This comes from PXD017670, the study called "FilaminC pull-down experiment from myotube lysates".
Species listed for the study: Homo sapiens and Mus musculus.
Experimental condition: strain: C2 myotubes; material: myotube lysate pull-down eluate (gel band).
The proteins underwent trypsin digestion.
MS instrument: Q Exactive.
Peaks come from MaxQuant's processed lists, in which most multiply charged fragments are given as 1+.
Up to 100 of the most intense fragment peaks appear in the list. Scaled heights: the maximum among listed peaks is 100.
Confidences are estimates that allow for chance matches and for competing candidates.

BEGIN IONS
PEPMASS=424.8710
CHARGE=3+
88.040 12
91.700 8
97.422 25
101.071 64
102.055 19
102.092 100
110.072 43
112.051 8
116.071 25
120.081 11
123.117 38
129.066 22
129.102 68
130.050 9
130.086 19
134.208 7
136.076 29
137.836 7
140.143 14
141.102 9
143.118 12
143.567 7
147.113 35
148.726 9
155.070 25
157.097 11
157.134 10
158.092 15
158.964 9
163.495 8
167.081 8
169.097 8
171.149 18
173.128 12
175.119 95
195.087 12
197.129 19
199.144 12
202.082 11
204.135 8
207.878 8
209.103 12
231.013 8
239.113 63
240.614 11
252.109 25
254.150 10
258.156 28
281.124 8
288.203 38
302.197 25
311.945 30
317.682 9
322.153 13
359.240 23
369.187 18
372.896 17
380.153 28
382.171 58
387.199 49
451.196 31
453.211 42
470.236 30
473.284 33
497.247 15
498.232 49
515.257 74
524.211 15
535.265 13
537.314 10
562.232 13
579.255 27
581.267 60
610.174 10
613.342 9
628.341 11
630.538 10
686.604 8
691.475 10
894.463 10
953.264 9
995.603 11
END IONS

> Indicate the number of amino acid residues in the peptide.
Residues: 10.

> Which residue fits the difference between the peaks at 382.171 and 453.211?
The separation is 71.040, consistent with alanine (A) at residue mass 71.037.

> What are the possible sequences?
- THE[Methyl]AQIQEM[Oxidation]R	high

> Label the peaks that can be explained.
* 175.119 = y1
* 515.257 = y4-CH4SO
* 101.071 = imm Q
* 239.113 = b2
* 581.267 = b5
* 382.171 = b3
* 387.199 = y3-CH4SO
* 110.072 = imm H
* 453.211 = b4
* 451.196 = y3
* 258.156 = y2-CH4SO
* 579.255 = y4
* 102.055 = imm E
* 158.092 = y1-NH3
* 562.232 = y4-NH3
* 322.153 = y2
* 628.341 = y5-CH4SO
* 281.124 = y4-H2O++

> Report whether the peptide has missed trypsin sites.
Missed cleavages: none.